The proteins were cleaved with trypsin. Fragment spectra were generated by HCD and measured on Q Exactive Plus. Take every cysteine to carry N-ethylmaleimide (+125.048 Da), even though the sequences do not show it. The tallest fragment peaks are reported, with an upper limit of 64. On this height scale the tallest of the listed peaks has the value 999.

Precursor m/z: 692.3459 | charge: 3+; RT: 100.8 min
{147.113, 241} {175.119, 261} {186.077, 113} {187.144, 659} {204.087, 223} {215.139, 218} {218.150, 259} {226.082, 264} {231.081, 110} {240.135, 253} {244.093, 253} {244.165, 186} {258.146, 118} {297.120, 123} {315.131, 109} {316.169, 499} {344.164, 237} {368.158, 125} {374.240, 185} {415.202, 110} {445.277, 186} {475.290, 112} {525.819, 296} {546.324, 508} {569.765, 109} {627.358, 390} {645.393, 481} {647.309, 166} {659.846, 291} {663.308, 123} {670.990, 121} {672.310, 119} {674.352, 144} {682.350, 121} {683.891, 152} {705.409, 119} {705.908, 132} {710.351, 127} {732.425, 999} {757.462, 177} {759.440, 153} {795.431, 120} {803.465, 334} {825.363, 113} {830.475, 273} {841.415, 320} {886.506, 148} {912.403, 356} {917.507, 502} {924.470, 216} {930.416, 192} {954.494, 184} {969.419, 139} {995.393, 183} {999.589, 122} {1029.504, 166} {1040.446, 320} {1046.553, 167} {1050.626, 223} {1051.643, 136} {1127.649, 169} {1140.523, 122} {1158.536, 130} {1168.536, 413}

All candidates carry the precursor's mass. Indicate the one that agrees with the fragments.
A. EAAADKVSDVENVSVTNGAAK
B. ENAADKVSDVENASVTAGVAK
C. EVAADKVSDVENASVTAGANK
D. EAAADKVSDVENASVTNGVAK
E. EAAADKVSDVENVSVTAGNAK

ENAADKVSDVENASVTAGVAK, candidate B. Matched b and y ions per candidate: 2 for A, 15 for B, 1 for C, 3 for D and 2 for E.

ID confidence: firm, 99%
Fragment annotation: 732.425 -> y8; 546.324 -> y6; 917.507 -> y10; 645.393 -> y7; 912.403 -> b9-18; 803.465 -> y9; 226.082 -> b2-18; 218.150 -> y2; 244.093 -> b2; 240.135 -> internal-ASV-18; 147.113 -> y1; 930.416 -> b9; 445.277 -> y5; 374.240 -> y4; 1046.553 -> y11; 1158.536 -> b11; 710.351 -> b7-18; 368.158 -> b4-18; 297.120 -> b3-18; 663.308 -> b13-18^2+; 1140.523 -> b11-18; 672.310 -> b13^2+; 258.146 -> internal-ASV; 315.131 -> b3